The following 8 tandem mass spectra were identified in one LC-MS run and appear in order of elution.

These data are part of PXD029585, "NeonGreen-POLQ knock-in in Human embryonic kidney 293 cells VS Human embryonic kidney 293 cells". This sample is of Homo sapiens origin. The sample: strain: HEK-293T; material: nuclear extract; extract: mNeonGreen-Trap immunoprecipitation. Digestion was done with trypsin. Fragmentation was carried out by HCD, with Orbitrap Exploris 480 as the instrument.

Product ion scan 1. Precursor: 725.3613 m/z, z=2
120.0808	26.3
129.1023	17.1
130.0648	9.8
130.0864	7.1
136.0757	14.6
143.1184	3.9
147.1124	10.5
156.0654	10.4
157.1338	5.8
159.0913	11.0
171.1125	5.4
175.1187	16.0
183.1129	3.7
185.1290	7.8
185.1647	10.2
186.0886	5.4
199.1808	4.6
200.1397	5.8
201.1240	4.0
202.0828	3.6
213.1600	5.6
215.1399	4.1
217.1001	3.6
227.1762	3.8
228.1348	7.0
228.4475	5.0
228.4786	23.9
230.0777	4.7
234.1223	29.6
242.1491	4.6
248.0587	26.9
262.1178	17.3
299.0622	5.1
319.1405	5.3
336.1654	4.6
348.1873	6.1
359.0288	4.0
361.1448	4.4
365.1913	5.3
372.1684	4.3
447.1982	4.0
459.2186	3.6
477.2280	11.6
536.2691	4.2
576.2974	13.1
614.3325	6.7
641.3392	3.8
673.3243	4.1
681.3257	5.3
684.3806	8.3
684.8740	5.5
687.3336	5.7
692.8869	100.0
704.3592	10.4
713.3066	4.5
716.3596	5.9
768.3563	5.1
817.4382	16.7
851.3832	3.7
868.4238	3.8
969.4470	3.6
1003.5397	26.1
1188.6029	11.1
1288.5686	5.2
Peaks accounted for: 147.1124: y(1) +K | 348.1873: y(3) +NS | 477.2280: y(4) +E | 576.2974: y(5) +V | 704.3592: y(6) +Q | 817.4382: y(7) +L | 1188.6029: y(10) +GQW | 262.1178: b(2) +NF | 319.1405: b(3) +G | 447.1982: b(4) +Q | 129.1023: y(1)-H2O | 130.0864: y(1)-NH3 | 459.2186: y(4)-H2O | 687.3336: y(6)-NH3 | 234.1223: a(2) | 716.3596: prec-H2O++ | 372.1684: int. GQW | 120.0808: imm F | 159.0913: imm W
Sequence: NFGQWLQVENSK
Conf.: secure
PTMs: none | Theoretical neutral mass: 1448.7048 Da | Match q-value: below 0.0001 | Organism: Homo sapiens

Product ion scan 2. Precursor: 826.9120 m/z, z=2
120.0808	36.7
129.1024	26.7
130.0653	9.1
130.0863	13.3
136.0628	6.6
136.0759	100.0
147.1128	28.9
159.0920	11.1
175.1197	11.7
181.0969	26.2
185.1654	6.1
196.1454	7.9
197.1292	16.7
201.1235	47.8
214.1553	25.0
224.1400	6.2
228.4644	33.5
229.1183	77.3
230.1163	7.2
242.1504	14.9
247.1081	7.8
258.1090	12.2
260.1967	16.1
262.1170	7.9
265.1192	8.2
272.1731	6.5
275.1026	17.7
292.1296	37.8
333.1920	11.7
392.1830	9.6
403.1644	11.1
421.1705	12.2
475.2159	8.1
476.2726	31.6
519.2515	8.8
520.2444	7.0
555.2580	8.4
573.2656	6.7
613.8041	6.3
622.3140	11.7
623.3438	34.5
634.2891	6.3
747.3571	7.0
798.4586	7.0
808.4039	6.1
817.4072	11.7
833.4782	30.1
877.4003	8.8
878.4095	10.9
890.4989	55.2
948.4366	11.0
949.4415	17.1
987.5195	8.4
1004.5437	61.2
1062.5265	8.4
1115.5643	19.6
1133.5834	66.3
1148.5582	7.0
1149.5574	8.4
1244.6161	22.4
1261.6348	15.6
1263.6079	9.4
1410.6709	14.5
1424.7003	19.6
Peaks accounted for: 147.1128: y(1) +K | 260.1967: y(2) +L | 476.2726: y(4) +SE | 623.3438: y(5) +F | 833.4782: y(7) +PL | 890.4989: y(8) +G | 1004.5437: y(9) +N | 1133.5834: y(10) +E | 1261.6348: y(11) +Q | 1424.7003: y(12) +Y | 229.1183: b(2) +VE | 392.1830: b(3) +Y | 520.2444: b(4) +Q | 129.1024: y(1)-H2O | 130.0863: y(1)-NH3 | 987.5195: y(9)-NH3 | 1115.5643: y(10)-H2O | 1244.6161: y(11)-NH3 | 622.3140: y(11)-H2O++ | 201.1235: a(2) | 258.1090: int. QE | 292.1296: int. YQ | 403.1644: int. EYQ-H2O | 421.1705: int. EYQ | 120.0808: imm F | 136.0759: imm Y
Sequence: VEYQENGPLFSELK
Conf.: secure
PTMs: none | Theoretical neutral mass: 1651.8094 Da | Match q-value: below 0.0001 | Organism: Homo sapiens

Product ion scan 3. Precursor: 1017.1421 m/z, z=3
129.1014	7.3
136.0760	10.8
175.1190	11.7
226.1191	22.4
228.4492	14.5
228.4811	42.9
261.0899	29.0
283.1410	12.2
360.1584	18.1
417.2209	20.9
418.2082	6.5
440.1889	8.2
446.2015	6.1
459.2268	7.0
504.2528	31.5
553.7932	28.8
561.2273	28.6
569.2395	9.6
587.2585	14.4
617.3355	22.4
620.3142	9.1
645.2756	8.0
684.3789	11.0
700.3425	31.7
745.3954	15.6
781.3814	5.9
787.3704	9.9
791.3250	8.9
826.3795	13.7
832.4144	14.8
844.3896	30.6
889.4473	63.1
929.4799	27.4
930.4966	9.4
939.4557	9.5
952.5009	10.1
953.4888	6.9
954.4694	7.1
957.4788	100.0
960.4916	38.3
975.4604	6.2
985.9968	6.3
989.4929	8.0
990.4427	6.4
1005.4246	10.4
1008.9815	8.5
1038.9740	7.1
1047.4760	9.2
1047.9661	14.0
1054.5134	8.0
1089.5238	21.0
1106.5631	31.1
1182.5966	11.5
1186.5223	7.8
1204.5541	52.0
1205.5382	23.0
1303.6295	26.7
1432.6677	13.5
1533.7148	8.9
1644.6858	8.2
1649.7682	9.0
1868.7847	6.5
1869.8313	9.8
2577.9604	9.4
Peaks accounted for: 175.1190: y(1) +R | 684.3789: y(7) | 952.5009: y(10) +GPN | 1106.5631: y(12) +PG | 553.7932: y(12)++ | 261.0899: b(2) +[+42.0106]-AM[+15.9949] | 360.1584: b(3) +V | 459.2268: b(4) +V | 283.1410: int. NPA
Sequence: [+42.0106]-AM[+15.9949]VVSSWRDPQDDVAGGNPGGPNPAAQAAR
Conf.: probable
PTMs: acetylation on the N-terminus and oxidation on M2 | Theoretical neutral mass: 3048.4108 Da | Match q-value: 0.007 | Organism: Homo sapiens

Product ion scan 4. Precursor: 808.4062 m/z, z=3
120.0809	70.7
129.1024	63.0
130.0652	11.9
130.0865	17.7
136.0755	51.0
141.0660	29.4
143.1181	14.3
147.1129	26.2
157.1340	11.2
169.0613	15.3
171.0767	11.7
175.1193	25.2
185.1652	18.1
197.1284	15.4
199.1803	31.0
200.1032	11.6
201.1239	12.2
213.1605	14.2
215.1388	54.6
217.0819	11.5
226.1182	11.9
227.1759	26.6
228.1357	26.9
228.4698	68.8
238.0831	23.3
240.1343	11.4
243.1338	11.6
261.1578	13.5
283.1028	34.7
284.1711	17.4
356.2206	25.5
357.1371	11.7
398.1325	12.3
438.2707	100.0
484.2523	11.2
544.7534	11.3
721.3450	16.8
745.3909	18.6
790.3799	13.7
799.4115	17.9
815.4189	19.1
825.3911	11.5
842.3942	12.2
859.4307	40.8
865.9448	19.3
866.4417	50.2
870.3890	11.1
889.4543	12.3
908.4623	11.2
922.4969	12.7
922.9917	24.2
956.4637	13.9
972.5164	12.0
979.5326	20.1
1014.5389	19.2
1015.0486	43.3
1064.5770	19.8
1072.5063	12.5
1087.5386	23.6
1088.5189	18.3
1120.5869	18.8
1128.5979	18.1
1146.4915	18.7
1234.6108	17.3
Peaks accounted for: 147.1129: y(1) +K | 745.3909: y(7) | 859.4307: y(8) +N | 972.5164: y(9) +I | 1087.5386: y(10) +D | 1234.6108: y(11) +F | 243.1338: b(2) +EI | 129.1024: y(1)-H2O | 130.0865: y(1)-NH3 | 842.3942: y(8)-NH3 | 215.1388: a(2) | 120.0809: imm F | 136.0755: imm Y
Sequence: EIYEKIQEGVFDINNEANGIK
Conf.: probable
PTMs: none | Theoretical neutral mass: 2422.2016 Da | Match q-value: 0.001 | Organism: Homo sapiens

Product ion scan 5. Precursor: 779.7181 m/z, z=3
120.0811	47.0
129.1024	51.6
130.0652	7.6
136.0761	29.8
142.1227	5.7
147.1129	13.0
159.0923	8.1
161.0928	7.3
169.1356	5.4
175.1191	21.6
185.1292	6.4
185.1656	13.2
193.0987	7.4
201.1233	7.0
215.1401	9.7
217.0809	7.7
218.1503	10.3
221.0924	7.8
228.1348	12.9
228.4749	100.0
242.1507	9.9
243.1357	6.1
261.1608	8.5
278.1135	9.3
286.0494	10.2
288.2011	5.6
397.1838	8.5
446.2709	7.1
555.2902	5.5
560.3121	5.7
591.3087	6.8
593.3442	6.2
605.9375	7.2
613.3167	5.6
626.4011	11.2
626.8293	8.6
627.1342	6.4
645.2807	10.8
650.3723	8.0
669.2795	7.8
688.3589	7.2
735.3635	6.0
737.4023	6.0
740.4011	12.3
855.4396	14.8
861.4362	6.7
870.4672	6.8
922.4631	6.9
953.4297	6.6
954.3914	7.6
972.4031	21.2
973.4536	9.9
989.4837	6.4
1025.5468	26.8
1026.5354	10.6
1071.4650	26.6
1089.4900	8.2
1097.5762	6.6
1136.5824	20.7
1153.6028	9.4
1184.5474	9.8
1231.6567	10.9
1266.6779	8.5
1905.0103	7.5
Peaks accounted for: 147.1129: y(1) +K | 446.2709: y(4) +GNK | 593.3442: y(5) +F | 740.4011: y(6) +F | 855.4396: y(7) +D | 1025.5468: y(9) +GL | 1153.6028: y(10) +Q | 1266.6779: y(11) +L | 669.2795: b(5) | 972.4031: b(8) +SSE | 1071.4650: b(9) +V | 1184.5474: b(10) +L | 129.1024: y(1)-H2O | 1136.5824: y(10)-NH3 | 954.3914: b(8)-H2O | 120.0811: imm F | 136.0761: imm Y
Sequence: KYDFDSSEVLQGLDFFGNKK
Conf.: secure
PTMs: none | Theoretical neutral mass: 2336.1325 Da | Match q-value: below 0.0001 | Organism: Homo sapiens

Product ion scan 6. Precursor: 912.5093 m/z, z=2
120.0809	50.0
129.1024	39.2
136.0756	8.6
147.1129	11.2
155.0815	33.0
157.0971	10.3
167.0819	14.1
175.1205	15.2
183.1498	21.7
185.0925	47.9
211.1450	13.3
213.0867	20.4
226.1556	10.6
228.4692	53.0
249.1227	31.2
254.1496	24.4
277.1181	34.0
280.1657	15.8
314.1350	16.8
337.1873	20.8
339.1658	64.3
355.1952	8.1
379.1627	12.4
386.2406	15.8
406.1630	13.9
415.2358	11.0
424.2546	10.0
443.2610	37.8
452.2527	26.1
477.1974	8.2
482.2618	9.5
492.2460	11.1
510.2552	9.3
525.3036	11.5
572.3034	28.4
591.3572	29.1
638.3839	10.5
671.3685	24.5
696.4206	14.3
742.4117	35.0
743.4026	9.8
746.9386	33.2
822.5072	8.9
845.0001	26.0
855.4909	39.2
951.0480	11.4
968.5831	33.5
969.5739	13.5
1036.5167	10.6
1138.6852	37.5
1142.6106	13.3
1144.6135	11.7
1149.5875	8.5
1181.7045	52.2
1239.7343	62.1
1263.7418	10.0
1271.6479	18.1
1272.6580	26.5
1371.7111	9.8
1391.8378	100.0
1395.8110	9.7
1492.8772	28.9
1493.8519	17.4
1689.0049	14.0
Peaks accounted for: 147.1129: y(1) +K | 386.2406: y(4) +PAA | 443.2610: y(5) +G | 572.3034: y(6) +E | 671.3685: y(7) +V | 742.4117: y(8) +A | 855.4909: y(9) +L | 968.5831: y(10) +L | 1138.6852: y(12) +GL | 1239.7343: y(13) +T | 1395.8110: y(15) +GV | 1492.8772: y(16) +P | 746.9386: y(16)++ | 129.1024: y(1)-H2O | 185.0925: b(2)-H2O | 314.1350: b(3)-H2O | 254.1496: int. PGV | 355.1952: int. PGVT | 525.3036: int. PGVTGL
Sequence: TTEPGVTGLLLAVEGPAAK
Conf.: secure
PTMs: none | Theoretical neutral mass: 1823.0040 Da | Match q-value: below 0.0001 | Organism: Homo sapiens

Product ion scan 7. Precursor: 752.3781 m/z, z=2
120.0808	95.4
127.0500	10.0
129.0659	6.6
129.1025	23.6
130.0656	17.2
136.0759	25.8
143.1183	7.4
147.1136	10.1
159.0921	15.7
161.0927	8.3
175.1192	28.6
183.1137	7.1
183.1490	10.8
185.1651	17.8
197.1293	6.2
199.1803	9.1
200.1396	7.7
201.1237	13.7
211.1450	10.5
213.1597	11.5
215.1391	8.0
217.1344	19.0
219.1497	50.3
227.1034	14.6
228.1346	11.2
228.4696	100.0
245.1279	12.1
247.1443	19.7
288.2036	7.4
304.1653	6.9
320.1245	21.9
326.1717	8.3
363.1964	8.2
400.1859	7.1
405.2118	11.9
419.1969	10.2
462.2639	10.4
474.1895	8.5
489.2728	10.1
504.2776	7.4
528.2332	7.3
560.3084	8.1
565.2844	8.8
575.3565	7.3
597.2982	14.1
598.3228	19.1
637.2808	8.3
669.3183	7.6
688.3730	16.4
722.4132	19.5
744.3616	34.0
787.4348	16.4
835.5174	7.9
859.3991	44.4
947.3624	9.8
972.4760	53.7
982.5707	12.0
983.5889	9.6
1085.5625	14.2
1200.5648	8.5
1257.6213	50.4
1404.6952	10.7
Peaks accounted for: 175.1192: y(1) +R | 363.1964: y(3) +TS | 597.2982: y(5) +AY | 744.3616: y(6) +F | 859.3991: y(7) +D | 972.4760: y(8) +L | 1085.5625: y(9) +I | 1257.6213: y(11) +GD | 1404.6952: y(12) +F | 247.1443: b(2) +VF | 304.1653: b(3) +G | 419.1969: b(4) +D | 245.1279: y(2)-NH3 | 219.1497: a(2) | 320.1245: int. FGD | 489.2728: int. ILDF | 120.0808: imm F | 136.0759: imm Y
Sequence: VFGDILDFAYTSR
Conf.: secure
PTMs: none | Theoretical neutral mass: 1502.7405 Da | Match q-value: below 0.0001 | Organism: Homo sapiens

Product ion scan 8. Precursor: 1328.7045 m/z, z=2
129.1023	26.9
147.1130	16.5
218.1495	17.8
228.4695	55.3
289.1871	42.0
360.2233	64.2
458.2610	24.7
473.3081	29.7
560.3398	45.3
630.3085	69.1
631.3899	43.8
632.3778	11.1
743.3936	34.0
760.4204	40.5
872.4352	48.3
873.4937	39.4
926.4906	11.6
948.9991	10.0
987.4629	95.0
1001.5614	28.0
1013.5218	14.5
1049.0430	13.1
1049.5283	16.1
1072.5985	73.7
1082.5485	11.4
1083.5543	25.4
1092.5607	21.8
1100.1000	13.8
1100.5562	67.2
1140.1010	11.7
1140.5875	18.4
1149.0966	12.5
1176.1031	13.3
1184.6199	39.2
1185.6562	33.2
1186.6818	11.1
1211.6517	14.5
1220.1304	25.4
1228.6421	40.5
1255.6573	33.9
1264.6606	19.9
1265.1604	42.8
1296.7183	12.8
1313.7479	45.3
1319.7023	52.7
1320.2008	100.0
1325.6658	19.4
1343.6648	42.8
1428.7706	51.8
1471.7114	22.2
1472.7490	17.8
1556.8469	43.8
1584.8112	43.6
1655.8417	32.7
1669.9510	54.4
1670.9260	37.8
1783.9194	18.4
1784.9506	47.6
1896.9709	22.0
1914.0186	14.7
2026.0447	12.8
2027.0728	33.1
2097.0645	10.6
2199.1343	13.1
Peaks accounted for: 147.1130: y(1) +K | 218.1495: y(2) +A | 289.1871: y(3) +A | 360.2233: y(4) +A | 473.3081: y(5) +L | 560.3398: y(6) +S | 760.4204: y(8) +EA | 873.4937: y(9) +L | 1001.5614: y(10) +Q | 1072.5985: y(11) +A | 1313.7479: y(13) +QI | 1428.7706: y(14) +D | 1556.8469: y(15) +K | 1669.9510: y(16) +L | 1914.0186: y(18) +ED | 2199.1343: y(21) +GDL | 1264.6606: y(24)++ +SLE | 458.2610: b(4) | 630.3085: b(6) +GD | 743.3936: b(7) +L | 872.4352: b(8) +E | 987.4629: b(9) +D | 1100.5562: b(10) +L | 1228.6421: b(11) +K | 1343.6648: b(12) +D | 1471.7114: b(13) +Q | 1584.8112: b(14) +I | 1655.8417: b(15) +A | 1783.9194: b(16) +Q | 1896.9709: b(17) +L | 948.9991: b(17)++ | 2026.0447: b(18) +E | 1013.5218: b(18)++ | 2097.0645: b(19) +A | 1049.0430: b(19)++ | 1092.5607: b(20)++ +S | 1149.0966: b(21)++ +L | 1184.6199: b(22)++ +A | 1220.1304: b(23)++ +A | 1255.6573: b(24)++ +A | 129.1023: y(1)-H2O | 1296.7183: y(13)-NH3 | 1082.5485: b(10)-H2O | 1325.6658: b(12)-H2O | 1083.5543: b(20)-H2O++ | 1140.1010: b(21)-H2O++ | 1140.5875: b(21)-NH3++ | 1176.1031: b(22)-NH3++ | 1319.7023: prec-H2O++ | 1320.2008: prec-NH3++ | 1265.1604: y(24)++ 13C
Sequence: KSLEGDLEDLKDQIAQLEASLAAAK
Conf.: secure
PTMs: none | Theoretical neutral mass: 2655.3967 Da | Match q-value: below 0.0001 | Organism: Homo sapiens